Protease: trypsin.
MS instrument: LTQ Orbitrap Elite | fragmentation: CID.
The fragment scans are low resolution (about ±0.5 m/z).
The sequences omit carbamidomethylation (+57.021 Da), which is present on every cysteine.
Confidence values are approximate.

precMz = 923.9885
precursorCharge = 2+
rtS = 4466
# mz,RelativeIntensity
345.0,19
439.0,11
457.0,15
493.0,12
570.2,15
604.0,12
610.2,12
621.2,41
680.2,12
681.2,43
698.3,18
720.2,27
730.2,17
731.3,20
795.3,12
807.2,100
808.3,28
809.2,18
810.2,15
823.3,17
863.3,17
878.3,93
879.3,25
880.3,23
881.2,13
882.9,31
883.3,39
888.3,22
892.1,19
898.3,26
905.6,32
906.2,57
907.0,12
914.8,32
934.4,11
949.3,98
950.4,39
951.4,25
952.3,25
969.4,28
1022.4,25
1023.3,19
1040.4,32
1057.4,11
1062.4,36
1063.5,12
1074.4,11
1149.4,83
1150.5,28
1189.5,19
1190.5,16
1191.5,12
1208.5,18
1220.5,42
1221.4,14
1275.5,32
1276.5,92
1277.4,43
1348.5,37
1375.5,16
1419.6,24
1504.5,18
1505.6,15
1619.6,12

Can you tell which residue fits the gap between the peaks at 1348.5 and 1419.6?
The distance between the peaks is 71.1, which fits the residue mass of alanine (A), 71.0.

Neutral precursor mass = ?
Evaluating 2 × (m/z − 1.00728) gives 1845.962 Da.

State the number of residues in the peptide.
Residue count: 18.

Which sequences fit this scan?
QVSLAQASLAASVQQM(ox)AK, near certain, 99%

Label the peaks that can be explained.
493.0 y4, 604.0 y5-NH3, 610.2 b6-NH3, 621.2 y5, 680.2 b7-H2O, 681.2 b7-NH3, 698.3 b7, 720.2 y6, 807.2 y7, 808.3 y7 isotope, 878.3 y8, 879.3 y8 isotope, 898.3 b9, 914.8 p-H2O^2, 949.3 y9, 950.4 y9 isotope, 952.3 b10-NH3, 969.4 b10, 1022.4 b11-H2O, 1023.3 b11-H2O isotope, 1040.4 b11, 1062.4 y10, 1063.5 y10 isotope, 1149.4 y11, 1150.5 y11 isotope, 1208.5 b13-H2O, 1220.5 y12, 1221.4 y12 isotope, 1348.5 y13, 1419.6 y14, 1619.6 y16

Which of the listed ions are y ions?
y4, y5, y6, y7, y8, y9, y10, y11, y12, y13, y14 and y16.

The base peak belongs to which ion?
The ion y7 accounts for m/z 807.2: the last 7 residues (SVQQMAK), charge 1+.

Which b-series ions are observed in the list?
b7, b9, b10 and b11.

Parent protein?
Efflux transporter outer membrane subunit (A4U53_35155, A0A179BBN8, Rhizobium leguminosarum), residues 429 to 446 (not unique: other genes encoding it, 6).